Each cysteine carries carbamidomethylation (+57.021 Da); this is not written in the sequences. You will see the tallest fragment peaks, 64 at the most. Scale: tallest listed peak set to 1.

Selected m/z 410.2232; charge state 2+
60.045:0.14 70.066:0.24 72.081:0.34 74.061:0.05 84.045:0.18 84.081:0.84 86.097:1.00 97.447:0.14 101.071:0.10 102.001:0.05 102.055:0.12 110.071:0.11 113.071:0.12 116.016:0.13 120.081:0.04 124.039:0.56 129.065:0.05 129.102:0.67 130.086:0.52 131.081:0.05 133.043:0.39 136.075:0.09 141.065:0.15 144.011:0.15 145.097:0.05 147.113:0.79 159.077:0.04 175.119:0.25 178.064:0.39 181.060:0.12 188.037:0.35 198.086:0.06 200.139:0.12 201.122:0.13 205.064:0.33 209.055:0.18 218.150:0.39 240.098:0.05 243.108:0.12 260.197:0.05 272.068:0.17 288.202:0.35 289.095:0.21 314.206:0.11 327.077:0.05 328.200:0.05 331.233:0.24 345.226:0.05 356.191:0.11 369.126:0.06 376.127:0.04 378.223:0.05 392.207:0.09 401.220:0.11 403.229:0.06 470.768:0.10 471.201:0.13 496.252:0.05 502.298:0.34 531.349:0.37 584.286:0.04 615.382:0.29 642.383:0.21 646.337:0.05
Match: CQSILAK - 0.98
Calculated mass: 818.4320 Da
Precursor mass error: -0.2 ppm
Bonds covered: 5 of 6
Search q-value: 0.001
Source protein: G-protein coupled receptor 37-like 1 (Gpr37l1, Q99JG2)
Residues: 245-251
Residues whose order the peaks leave open: C1-Q2
Identified fragments: imm(L/I) 86.097; imm(K-NH3) 84.081; y1 147.113; y1-H2O 129.102; y1-NH3 130.086; y2 218.150; a1 133.043; y5 531.349; y3 331.233; y6-NH3 642.383; b2 289.095; imm(Q-NH3) 84.045; b2-NH3 272.068; imm(S) 60.045; y2-NH3 201.122; b4-H2O 471.201; y2-H2O 200.139; y3-NH3 314.206; precursor-H2O(2+) 401.220; imm(Q) 101.071; b3 376.127; b5-H2O 584.286

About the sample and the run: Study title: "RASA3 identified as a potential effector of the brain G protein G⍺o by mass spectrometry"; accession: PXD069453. The sample was obtained from Mus musculus. The study asks whether activated Gαo directly binds effector proteins in the brain. Gαo complexes were immunopurified from mouse brain lysates pretreated with GDP or GTPγS, with control IgG immunoprecipitations as negative controls, in triplicate, and analysed by LC-MS/MS to find proteins enriched with active Gαo. The digest was prepared with trypsin. The measurements used Q Exactive Plus as the mass spectrometer and HCD for fragmentation.